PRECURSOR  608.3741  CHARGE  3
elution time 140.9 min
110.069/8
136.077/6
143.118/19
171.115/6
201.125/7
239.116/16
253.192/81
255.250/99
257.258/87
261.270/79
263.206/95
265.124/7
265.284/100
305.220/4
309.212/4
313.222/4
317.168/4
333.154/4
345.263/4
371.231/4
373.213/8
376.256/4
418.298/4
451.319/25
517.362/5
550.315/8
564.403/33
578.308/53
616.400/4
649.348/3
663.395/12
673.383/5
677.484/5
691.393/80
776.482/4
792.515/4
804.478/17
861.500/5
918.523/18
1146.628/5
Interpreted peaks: y(1) = 451.319, a(3) = 550.315, y(2) = 564.403, b(3) = 578.308, a(4) = 663.395, b(4)-18 = 673.383, y(3) = 677.484, b(4) = 691.393, a(5) = 776.482, y(4) = 792.515, b(5) = 804.478, b(6) = 861.500, b(7) = 918.523, b(9) = 1146.628
Best hit: [+304.2071]-SGELIGGLDIIK[+304.2071]
Confidence in the match: almost certain, 99%
Formula: C70[13C]14H145N15[15N]4O24; Calculated mass: 1822.1061 Da; Error: -3.1 ppm; Backbone bonds with an ion: 9 of 11; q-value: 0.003; Observed mass: 1822.100 Da; Specificity: one end was not made by the enzyme

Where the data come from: Sample organism: Cricetulus griseus. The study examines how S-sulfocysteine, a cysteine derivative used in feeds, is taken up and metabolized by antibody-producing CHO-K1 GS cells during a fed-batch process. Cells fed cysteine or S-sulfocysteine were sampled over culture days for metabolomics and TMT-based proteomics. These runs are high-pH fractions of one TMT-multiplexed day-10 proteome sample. Cell pellets lysed in RIPA, reduced/alkylated, on-bead trypsin digestion (KingFisher), TMTpro 16plex labeling, mixed, high-pH reversed-phase fractionation; nanoLC on Aurora C18 column with timsTOF Pro in DDA-PASEF positive mode. Experimental condition: run type: fraction series; strain: CHO-K1 GS; material: cells; extract: tryptic peptides, high pH reversed-phase fraction; fraction: fraction 3. Digested with trypsin. Instrument of acquisition: timsTOF Pro.